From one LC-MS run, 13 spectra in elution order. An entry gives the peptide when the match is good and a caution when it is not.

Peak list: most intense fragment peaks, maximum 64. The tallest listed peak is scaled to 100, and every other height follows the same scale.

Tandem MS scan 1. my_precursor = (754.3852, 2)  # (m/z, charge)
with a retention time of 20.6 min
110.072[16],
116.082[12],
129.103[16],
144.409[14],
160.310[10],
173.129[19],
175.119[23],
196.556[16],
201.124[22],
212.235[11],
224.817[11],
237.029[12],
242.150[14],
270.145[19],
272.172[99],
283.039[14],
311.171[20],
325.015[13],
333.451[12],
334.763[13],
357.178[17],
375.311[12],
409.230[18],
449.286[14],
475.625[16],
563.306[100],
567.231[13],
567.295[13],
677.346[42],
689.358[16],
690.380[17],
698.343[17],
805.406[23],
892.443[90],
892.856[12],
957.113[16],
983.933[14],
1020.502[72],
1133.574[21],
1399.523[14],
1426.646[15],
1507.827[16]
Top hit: LSSSLQSQNPGHPR (prob. 99%)
Molecular formula: C62H102N22O22
Theoretical neutral mass: 1506.7539 Da
Precursor mass error: +1.3 ppm
Bond coverage: 10 of 13
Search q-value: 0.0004
Precursor neutral mass: 1506.756 Da
Residues the ladder does not order: L1-S2, P10-G11
Assignments: y5+ 563.306, y2+ 272.172, y8+ 892.443, y9+ 1020.502, y6+ 677.346, y1+ 175.119, y7+ 805.406, b2+ 201.124, y10+ 1133.574, a2+ 173.129, b3-H2O+ 270.145, y3+ 409.230, b4-H2O+ 357.178, Imm-H 110.072, int. LQ 242.150, y10++ 567.295

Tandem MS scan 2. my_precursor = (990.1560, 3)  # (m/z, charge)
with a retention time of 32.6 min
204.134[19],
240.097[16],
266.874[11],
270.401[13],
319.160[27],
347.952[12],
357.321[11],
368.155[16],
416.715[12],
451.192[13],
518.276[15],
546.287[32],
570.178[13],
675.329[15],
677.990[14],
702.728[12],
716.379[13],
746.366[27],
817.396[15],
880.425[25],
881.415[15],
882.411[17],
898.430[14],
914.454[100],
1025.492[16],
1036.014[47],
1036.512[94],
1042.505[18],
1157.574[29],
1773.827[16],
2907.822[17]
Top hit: VGQQQQQTPPPPQQQQQQPAAEGAVN[Deamidated]GK (prob. 90%)
Molecular formula: C124H198N40O45
Theoretical neutral mass: 2967.4435 Da
Precursor mass error: +0.9 ppm
Bond coverage: 9 of 27
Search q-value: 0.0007
Precursor neutral mass: 2967.446 Da
Residues the ladder does not order: V1-T8, P9-Q17, G23-V25, G27-K28
Assignments: y10+ 914.454, y20++ 13C 1036.512, y20++ 1036.014, y6+ 546.287, y3+ 319.160, y8+ 746.366, b8-H2O+ 880.425, y2+ 204.134, y11+ 1042.505, b8-NH3+ 13C 882.411, y11-NH3+ 1025.492, b8-NH3+ 881.415, y7+ 675.329, y9+ 817.396, b8+ 898.430

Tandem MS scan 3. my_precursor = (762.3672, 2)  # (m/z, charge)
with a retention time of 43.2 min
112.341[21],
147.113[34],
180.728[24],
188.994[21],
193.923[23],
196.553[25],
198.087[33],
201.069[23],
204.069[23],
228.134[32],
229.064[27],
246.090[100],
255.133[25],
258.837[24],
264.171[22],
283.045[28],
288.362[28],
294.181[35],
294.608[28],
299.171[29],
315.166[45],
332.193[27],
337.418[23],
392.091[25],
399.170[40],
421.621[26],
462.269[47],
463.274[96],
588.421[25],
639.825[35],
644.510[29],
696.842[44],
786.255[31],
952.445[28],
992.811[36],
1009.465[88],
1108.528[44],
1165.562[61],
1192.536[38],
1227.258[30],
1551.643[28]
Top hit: MNLGVGAYRDDQGK (prob. 99%)
Molecular formula: C63H102N20O22S
Theoretical neutral mass: 1522.7198 Da
Precursor mass error: +0.0 ppm
Bond coverage: 8 of 13
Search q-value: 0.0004
Precursor neutral mass: 1522.720 Da
Residues the ladder does not order: A7-D11, Q12-G13
Assignments: b2+ 246.090, y9+ 1009.465, y11+ 1165.562, y3-NH3+ 315.166, y10+ 1108.528, y13++ 696.842, b4-NH3+ 399.170, b11+ 1192.536, y12++ 639.825, y1+ 147.113, int. NL 228.134, y8+ 952.445, b2-NH3+ 229.064, y3+ 332.193

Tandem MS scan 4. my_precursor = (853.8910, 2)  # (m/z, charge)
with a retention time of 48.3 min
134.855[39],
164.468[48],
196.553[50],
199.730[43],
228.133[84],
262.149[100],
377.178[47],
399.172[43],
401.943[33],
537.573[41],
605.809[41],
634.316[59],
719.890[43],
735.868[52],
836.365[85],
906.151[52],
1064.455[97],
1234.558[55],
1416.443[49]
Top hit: INMNGINNSN[Deamidated]GTVDSR (prob. 90%)
Molecular formula: C66H111N23O28S
Theoretical neutral mass: 1705.7690 Da
Precursor mass error: -0.9 ppm
Bond coverage: 7 of 15
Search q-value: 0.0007
Precursor neutral mass: 1705.767 Da
Residues the ladder does not order: I1-N2, M3-N4, G5-I6, S9-N10, G11-V13, S15-R16
Assignments: y2+ 262.149, y10+ 1064.455, y8+ 836.365, b2+ 228.133, y6+ 634.316, y12+ 1234.558, y3+ 377.178

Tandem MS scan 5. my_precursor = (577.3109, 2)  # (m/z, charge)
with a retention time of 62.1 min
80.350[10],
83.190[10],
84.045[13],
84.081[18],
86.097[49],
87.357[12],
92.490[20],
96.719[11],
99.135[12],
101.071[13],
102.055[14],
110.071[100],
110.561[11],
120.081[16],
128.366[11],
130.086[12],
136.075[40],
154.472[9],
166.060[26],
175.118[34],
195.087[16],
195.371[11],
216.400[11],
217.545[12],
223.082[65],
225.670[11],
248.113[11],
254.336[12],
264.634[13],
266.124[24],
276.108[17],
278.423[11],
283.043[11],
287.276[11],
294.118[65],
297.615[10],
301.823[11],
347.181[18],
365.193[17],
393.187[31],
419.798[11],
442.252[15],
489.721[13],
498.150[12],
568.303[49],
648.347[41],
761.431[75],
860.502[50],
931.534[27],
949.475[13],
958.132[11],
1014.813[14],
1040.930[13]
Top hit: [Formyl]-HGAVIMTGIAR (prob. 85%)
Molecular formula: C49H84N16O14S
Theoretical neutral mass: 1152.6074 Da
Precursor mass error: -0.1 ppm
Bond coverage: 6 of 10
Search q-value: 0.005
Precursor neutral mass: 1152.607 Da
Residues the ladder does not order: M6-A10
Assignments: Imm-H 110.071, y7+ 761.431, b3+ 294.118, b2+ 223.082, y8+ 860.502, Imm-L/I 86.097, precursor-H2O++ 568.303, y6+ 648.347, y1+ 175.118, b4+ 393.187, y9+ 931.534, b1+ 166.060, a3+ 266.124, a4+ 365.193, b3-H2O+ 276.108, a2+ 195.087

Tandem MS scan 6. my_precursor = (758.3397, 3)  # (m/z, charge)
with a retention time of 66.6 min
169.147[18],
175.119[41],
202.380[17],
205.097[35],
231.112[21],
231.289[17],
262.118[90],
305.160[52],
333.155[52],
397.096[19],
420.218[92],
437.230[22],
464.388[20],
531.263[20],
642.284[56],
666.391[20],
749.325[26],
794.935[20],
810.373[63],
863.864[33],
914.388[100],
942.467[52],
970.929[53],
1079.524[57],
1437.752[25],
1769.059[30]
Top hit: FGGAITNDVDDRSN[Deamidated]GAFDGSTR (prob. 85%)
Molecular formula: C93H141N29O38
Theoretical neutral mass: 2271.9992 Da
Precursor mass error: -0.9 ppm
Bond coverage: 10 of 21
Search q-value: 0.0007
Precursor neutral mass: 2271.997 Da
Residues the ladder does not order: F1-G2, N7-D8, V9-D10, D11-N14, G15-D18, G19-T21
Assignments: y17++ 914.388, y4+ 420.218, b3+ 262.118, y8+ 810.373, y12++ 642.284, y18++ 970.929, b4+ 333.155, a4+ 305.160, y1+ 175.119, b2+ 205.097, y16++ 863.864, y14++ 749.325

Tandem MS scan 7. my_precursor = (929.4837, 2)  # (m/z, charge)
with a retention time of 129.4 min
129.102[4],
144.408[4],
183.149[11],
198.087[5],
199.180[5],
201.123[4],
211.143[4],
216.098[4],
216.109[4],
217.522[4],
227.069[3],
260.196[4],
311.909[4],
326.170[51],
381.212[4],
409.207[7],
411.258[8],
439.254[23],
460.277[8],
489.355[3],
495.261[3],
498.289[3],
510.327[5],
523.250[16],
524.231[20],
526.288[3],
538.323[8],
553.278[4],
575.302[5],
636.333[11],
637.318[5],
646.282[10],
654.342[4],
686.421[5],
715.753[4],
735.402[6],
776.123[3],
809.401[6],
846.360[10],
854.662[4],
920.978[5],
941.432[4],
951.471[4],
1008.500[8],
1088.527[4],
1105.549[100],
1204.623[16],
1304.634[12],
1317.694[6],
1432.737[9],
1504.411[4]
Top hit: QSPIDIVPGAASFDAELK (prob. 99%)
Molecular formula: C83H132N20O28
Theoretical neutral mass: 1856.9520 Da
Precursor mass error: +0.5 ppm
Bond coverage: 11 of 17
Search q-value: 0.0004
Precursor neutral mass: 1856.953 Da
Residues the ladder does not order: Q1-S2, P3-I4, S12-F13, A15-E16, L17-K18
Assignments: y11+ 1105.549, int. PID 326.170, int. PIDI 439.254, b5-NH3+ 524.231, b5-H2O+ 523.250, y12+ 1204.623, b6-H2O+ 636.333, int. PI-CO 183.149, y14+ 1432.737, int. PIDIV 538.323, y10+ 1008.500, y4+ 460.277, b4-NH3+ 409.207, y7+ 809.401, y13+ 1317.694, b7-H2O+ 735.402, y5+ 575.302, precursor-NH3++ 920.978, b2-H2O+ 198.087, b6-NH3+ 637.318, b6+ 654.342, y2+ 260.196, y1-H2O+ 129.102, y11++ 553.278, b2+ 216.098, y11-NH3+ 1088.527, y9+ 951.471, int. PI 211.143

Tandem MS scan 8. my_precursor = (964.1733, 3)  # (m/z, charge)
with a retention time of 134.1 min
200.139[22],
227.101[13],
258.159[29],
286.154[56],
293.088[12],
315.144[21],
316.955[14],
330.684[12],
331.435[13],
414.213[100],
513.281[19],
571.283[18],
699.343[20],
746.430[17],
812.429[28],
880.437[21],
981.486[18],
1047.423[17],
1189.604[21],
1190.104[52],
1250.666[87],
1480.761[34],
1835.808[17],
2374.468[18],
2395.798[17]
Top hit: VWQVPEGGLTETLTEPEVILQGHTEK (prob. 90%)
Molecular formula: C129H204N32O43
Theoretical neutral mass: 2889.4760 Da
Precursor mass error: +7.6 ppm
Bond coverage: 8 of 25
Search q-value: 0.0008
Precursor neutral mass: 2889.498 Da
Residues the ladder does not order: V1-W2, P5-L13, T14-E15, P16-I19, G22-K26
Assignments: b3+ 414.213, y11+ 1250.666, b2+ 286.154, y22++ 13C 1190.104, y13+ 1480.761, a2+ 258.159, y7+ 812.429, int. WQ 315.144, y22++ 1189.604, y6+ 699.343, b4+ 513.281, y5+ 571.283, int. PE 227.101

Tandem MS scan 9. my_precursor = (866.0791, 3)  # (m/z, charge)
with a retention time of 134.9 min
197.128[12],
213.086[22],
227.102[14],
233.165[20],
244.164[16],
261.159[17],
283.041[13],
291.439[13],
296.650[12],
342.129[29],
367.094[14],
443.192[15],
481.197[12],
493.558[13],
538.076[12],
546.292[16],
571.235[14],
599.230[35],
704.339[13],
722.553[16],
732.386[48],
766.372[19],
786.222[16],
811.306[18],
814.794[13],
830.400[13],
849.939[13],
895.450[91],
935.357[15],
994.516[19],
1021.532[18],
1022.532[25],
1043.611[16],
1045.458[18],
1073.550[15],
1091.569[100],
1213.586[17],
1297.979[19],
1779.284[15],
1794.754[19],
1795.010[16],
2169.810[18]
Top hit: FIWPEDAGEPDFTPVYGTTQTPK (prob. 90%)
Molecular formula: C121H170N26O38
Theoretical neutral mass: 2595.2169 Da
Precursor mass error: -0.6 ppm
Bond coverage: 7 of 22
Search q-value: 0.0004
Precursor neutral mass: 2595.215 Da
Residues the ladder does not order: F1-I2, W3-E9, P10-T13, G17-T21, P22-K23
Assignments: y10+ 1091.569, y8+ 895.450, y7+ 732.386, int. PEDAGE 599.230, int. PED 342.129, int. PD 213.086, a2+ 233.165, y9+ 994.516, b9+ 1045.458, b2+ 261.159, y10++ 546.292, y2+ 244.164, y10-H2O+ 1073.550, int. PE 227.102, int. PV 197.128

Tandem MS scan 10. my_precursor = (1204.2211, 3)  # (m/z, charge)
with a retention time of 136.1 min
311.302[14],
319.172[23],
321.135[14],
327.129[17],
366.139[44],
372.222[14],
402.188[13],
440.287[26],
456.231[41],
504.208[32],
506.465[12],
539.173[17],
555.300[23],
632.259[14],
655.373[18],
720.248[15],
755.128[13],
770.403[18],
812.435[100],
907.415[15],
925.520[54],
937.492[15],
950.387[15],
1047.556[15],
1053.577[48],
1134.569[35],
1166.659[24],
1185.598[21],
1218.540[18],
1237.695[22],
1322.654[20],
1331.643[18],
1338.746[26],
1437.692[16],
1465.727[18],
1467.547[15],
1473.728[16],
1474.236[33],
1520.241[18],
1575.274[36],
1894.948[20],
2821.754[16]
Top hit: DNADGTYNVEYTPFEN[Deamidated]GVHNVQVLYDNTPVPK (prob. 80%)
Precursor neutral mass: 3609.641 Da
Assignments: y14++ 812.435, y20++ 1134.569, y4+ 440.287, y17+ 1894.948, y23-NH3++ 1322.654, y6+ 655.373, y7+ 770.403, y25++ 1437.692, b9+ 950.387, b7-NH3+ 720.248

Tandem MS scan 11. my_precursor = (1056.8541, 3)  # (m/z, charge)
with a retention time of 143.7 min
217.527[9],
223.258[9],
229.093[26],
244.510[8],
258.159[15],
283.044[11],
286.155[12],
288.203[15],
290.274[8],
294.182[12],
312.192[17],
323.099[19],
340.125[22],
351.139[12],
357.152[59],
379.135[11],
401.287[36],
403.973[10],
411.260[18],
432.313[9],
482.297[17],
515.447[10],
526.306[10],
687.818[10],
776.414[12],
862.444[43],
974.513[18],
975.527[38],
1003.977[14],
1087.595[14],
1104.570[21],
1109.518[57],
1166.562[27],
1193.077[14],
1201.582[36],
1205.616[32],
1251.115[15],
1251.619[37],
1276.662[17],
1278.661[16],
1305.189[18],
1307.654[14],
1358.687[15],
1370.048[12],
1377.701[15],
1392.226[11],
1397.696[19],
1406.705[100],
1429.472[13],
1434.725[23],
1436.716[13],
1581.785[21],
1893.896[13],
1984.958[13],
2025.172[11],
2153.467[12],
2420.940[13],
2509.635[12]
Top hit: NNQPTLVAIPDSSVEFGTATEISQMDIIR + a sodium ion in place of a proton (+21.982 Da) (site open) (prob. 90%)
Precursor neutral mass: 3167.540 Da
Assignments: y26++ 1406.705, b3+ 357.152, y20++ 1109.518, y7+ 862.444, y8+ 975.527, y23++ 13C 1251.619, y22++ 1201.582, y3+ 401.287, y10+ 1205.616, b2+ 229.093, y13+ 1434.725, b3-NH3+ 340.125, y14+ 1581.785, y9+ 1104.570, y26-H2O++ 1397.696, int. PTLV 411.260, y11+ 1276.662, int. PTLVA 482.297, int. PTL 312.192, y2+ 288.203, y12+ 1377.701, y23++ 1251.115, y24++ 1307.654, y22-NH3++ 1193.077, int. PTL-H2O 294.182

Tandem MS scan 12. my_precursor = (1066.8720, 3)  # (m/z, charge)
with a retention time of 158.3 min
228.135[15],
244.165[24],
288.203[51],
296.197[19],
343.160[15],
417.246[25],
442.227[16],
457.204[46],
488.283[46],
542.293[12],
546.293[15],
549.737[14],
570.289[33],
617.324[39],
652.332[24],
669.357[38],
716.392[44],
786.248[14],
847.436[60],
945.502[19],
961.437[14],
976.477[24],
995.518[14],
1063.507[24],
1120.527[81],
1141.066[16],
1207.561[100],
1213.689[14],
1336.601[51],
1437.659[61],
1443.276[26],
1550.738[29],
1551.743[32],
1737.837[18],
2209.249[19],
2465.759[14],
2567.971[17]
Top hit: NINDLVGSSIYVAVSVLTESGSEM[Oxidation]VEAELR at M+1 (prob. 90%)
Molecular formula: C136H225N35O51S
Theoretical neutral mass: 3196.5809 Da
Bond coverage: 9 of 29
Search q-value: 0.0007
Precursor neutral mass: 3197.594 Da (M+1 peak)
Residues the ladder does not order: N1-I2, N3-D4, G7-M24, L29-R30
Assignments: y2+ 288.203, y4+ 488.283, b4+ 457.204, y6+ 716.392, y5+ 617.324, b6+ 669.357, b5+ 570.289, y3+ 417.246, b6-NH3+ 652.332, int. NDLV 442.227, y21-NH3++ 1141.066, int. IND 343.160, b2+ 228.135, b10-H2O+ 995.518, a5+ 542.293

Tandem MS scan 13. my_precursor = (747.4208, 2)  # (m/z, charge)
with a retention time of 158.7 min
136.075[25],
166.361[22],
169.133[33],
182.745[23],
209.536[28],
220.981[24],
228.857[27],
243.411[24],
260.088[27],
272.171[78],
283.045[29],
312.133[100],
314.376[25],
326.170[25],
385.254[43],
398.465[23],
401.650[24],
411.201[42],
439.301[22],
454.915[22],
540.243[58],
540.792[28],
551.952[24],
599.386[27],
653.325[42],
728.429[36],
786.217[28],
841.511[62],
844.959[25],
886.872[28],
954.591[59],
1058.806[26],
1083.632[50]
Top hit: [Formyl]-WPVELLETLLPR (prob. 90%)
Molecular formula: C71H112N16O19
Theoretical neutral mass: 1492.8290 Da
Precursor mass error: -1.3 ppm
Bond coverage: 8 of 11
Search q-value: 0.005
Precursor neutral mass: 1492.827 Da
Residues the ladder does not order: W1-P2, T8-L9, P11-R12
Assignments: b2+ 312.133, y2+ 272.171, y7+ 841.511, y8+ 954.591, b4+ 540.243, y9+ 1083.632, y3+ 385.254, b3+ 411.201, b5+ 653.325, y6+ 728.429, y5+ 599.386, int. PVE 326.170

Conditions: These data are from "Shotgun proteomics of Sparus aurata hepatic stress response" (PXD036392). In terms of species, the sample is from Sparus aurata. Sample details: material: liver; trial: overcrowding; time: 54 days. Enzyme: trypsin. The mass spectrometer was Q Exactive.